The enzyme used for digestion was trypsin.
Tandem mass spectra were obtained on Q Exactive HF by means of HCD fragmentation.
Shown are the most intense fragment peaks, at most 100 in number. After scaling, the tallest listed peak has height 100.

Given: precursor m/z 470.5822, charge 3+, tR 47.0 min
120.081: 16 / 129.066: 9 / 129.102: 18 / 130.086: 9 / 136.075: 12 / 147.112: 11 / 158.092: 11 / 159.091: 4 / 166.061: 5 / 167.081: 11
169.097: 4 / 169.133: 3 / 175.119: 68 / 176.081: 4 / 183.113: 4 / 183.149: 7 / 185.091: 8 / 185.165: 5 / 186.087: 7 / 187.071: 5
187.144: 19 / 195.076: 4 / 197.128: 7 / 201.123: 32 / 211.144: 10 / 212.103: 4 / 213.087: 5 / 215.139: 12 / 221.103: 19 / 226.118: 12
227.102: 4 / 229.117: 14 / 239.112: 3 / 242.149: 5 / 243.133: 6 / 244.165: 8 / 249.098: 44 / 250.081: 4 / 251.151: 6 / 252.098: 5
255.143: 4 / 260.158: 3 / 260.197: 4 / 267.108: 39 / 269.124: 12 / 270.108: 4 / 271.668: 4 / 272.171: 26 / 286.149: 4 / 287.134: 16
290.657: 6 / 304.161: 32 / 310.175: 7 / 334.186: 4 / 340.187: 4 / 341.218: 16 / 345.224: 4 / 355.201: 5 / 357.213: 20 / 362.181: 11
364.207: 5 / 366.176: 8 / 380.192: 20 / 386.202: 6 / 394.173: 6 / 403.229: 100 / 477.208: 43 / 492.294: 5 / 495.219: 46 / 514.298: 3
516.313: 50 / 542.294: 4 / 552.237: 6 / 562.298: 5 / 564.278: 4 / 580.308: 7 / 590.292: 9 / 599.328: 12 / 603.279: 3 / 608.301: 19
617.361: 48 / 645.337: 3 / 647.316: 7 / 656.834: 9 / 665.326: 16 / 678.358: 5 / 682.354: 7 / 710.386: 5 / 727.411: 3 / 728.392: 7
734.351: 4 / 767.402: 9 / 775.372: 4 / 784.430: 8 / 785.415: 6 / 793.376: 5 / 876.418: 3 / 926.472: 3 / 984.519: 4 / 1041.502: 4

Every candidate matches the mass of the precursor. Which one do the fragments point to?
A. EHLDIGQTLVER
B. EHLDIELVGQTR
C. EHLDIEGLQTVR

A fits best. Matched fragment ions of the b and y series: 11 for A, 5 for B and 5 for C.

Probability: 0.99
Interpreted peaks:
| m/z | ion |
|---|---|
| 175.119 | y1 |
| 304.161 | y2 |
| 403.229 | y3 |
| 516.313 | y4 |
| 617.361 | y5 |
| 267.108 | b2 |
| 380.192 | b3 |
| 495.219 | b4 |
| 608.301 | b5 |
| 665.326 | b6 |
| 793.376 | b7 |
| 158.092 | y1-17 |
| 286.149 | y2-18 |
| 287.134 | y2-17 |
| 386.202 | y3-17 |
| 727.411 | y6-18 |
| 728.392 | y6-17 |
| 364.207 | y6-18^2 |
| 784.430 | y7-18 |
| 785.415 | y7-17 |
| 249.098 | b2-18 |
| 362.181 | b3-18 |
| 477.208 | b4-18 |
| 590.292 | b5-18 |
| 647.316 | b6-18 |
| 775.372 | b7-18 |
| 876.418 | b8-18 |
| 239.112 | a2 |
| 580.308 | a5 |
| 186.087 | int(GQ) |
| 187.144 | int(TL-28) |
| 197.128 | int(TL-18) |
| 201.123 | int(LD-28) |
| 215.139 | int(TL) |
| 229.117 | int(LD) |
| 251.151 | int(HL) |
| 366.176 | int(HLD) |